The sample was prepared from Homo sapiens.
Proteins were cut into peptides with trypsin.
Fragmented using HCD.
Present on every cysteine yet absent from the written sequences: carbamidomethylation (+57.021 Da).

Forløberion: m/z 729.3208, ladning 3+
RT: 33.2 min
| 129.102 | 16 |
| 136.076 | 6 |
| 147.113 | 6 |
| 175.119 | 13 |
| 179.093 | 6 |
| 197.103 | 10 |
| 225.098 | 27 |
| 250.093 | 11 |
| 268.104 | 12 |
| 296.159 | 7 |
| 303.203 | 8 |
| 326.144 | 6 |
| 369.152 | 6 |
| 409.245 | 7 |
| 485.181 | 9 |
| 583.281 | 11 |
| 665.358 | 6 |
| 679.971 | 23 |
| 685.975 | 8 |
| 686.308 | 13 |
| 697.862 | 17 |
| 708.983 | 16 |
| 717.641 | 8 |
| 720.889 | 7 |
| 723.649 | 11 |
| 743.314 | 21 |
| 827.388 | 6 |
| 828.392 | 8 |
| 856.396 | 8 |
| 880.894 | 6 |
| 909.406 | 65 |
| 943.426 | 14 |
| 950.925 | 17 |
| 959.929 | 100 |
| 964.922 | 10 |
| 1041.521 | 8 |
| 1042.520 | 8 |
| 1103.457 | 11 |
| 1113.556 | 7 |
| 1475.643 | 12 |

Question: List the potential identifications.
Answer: (carb)-SHTGERPFQCSLCSYASR (confidence 99%)

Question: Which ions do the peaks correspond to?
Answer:
* 136.076 = Imm-Y
* 175.119 = y1
* 250.093 = b2-H2O
* 268.104 = b2
* 369.152 = b3
* 583.281 = y5
* 685.975 = y17³⁺
* 686.308 = y17³⁺ 13C
* 723.649 = prec-NH3³⁺
* 743.314 = y6
* 856.396 = y7
* 880.894 = y14²⁺
* 909.406 = y15²⁺
* 943.426 = y8
* 950.925 = y16-H2O²⁺
* 959.929 = y16²⁺
* 1103.457 = y9
* 1475.643 = y12